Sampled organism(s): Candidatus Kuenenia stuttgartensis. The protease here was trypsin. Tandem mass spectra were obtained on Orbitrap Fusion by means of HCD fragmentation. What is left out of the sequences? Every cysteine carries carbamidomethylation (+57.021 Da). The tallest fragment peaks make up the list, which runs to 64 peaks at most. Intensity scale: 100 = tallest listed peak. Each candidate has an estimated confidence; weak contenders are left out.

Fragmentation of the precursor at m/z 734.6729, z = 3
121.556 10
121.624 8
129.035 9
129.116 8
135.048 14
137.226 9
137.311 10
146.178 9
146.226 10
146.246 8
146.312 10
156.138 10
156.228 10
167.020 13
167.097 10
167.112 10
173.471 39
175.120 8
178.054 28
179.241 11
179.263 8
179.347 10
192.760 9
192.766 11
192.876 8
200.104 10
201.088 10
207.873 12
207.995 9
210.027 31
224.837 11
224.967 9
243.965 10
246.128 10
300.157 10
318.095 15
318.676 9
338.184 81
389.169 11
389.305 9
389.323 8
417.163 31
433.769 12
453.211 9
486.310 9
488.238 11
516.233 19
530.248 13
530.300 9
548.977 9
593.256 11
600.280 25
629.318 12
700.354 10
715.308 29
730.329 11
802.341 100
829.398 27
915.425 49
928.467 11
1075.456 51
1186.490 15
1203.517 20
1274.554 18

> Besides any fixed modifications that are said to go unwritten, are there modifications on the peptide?
No, nothing to report.

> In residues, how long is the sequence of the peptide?
Its length is 19 residues.

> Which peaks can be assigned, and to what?
y_1 +R (175.120), y_2 +Y (338.184), y_3 +D (453.211), y_4 +F (600.280), y_5 +D (715.308), y_6 +S (802.341), y_7 +L (915.425), y_8 +C (1075.456), y_9 +Q (1203.517), y_10 +A (1274.554), b_4 (417.163), b_5 +V (516.233), b_6 +I (629.318), b_7 +A (700.354), b_8 +E (829.398), b_9 +V (928.467), y_9-NH3 (1186.490), y_9-H2O++ (593.256), a_4 (389.169), a_5 (488.238), int. AQ (200.104), int. AE (201.088), int. AEV (300.157), int. SDD (318.095)

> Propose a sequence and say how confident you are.
VSDDVIAEVAQCLSDFDYR, probability 0.99

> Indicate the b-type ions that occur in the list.
b4, b5, b6, b7, b8 and b9.